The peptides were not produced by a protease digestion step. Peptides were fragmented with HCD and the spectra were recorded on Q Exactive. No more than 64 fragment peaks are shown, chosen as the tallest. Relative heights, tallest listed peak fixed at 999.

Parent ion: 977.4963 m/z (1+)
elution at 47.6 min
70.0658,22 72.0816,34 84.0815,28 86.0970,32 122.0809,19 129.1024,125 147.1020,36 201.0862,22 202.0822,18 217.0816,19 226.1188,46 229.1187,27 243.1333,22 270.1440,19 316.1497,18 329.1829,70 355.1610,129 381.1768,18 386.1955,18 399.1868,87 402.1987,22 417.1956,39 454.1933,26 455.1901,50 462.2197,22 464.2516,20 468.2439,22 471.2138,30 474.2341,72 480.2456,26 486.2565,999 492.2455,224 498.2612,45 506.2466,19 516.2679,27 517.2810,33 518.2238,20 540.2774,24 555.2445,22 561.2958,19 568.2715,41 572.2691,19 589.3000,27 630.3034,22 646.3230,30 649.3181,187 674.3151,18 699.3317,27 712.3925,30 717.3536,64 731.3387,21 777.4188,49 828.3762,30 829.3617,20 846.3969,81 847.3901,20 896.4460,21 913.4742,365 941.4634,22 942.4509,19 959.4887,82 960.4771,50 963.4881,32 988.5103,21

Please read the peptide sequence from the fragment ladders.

The precursor, m/z 977.4963 with charge state 1+, has neutral mass 976.489 Da.

y series, read from the C-terminus, starting from water plus a proton (19.018):
y ion 486.2565: +467.2387 = a gap that this step does not resolve
y ion 649.3181: +163.0616 = Y
y ion 777.4188: +128.1007 = K
Gap between the last y ion and the whole peptide (MH+): 200.08 = a gap (could be A + E, or C + P, in either order)

Series: b; read from: N-terminus; start: a proton (1.007):
b2 201.0862: +200.0789 = a gap (could be A + E, or C + P, in either order)
b3 329.1829: +128.0967 = K
b4 492.2455: +163.0626 = Y
b5 589.3000: +97.0545 = P
b6 646.3230: +57.0230 = G
b7 717.3536: +71.0306 = A
b8 846.3969: +129.0433 = E
Between the last b ion and the whole peptide (MH+ - H2O): 113.09 = L/I

These singly charged ions give only part of the sequence: <gap 200.0789>KYPGAEL. Read L as L or I.

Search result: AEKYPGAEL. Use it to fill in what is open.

The gap of 200.0789 is AE, calculated 200.080.
The whole peptide comes to 976.487 Da, against 976.489 measured.

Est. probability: 99%
Peak identities: 486.2565 [y5]; 492.2455 [b4]; 649.3181 [y6]; 355.1610 [int(PGAE)]; 959.4887 [p-H2O]; 846.3969 [b8]; 474.2341 [b4-H2O]; 329.1829 [b3]; 717.3536 [b7]; 960.4771 [p-NH3]; 777.4188 [y7]; 226.1188 [int(PGA)]; 86.0970 [immonium L/I]; 646.3230 [b6]; 828.3762 [b8-H2O]; 84.0815 [immonium K-NH3]; 589.3000 [b5]; 70.0658 [immonium P]; 243.1333 [y2-H2O]; 468.2439 [y5-H2O]; 201.0862 [b2]; 464.2516 [a4]; 829.3617 [b8-NH3]; 572.2691 [b5-NH3]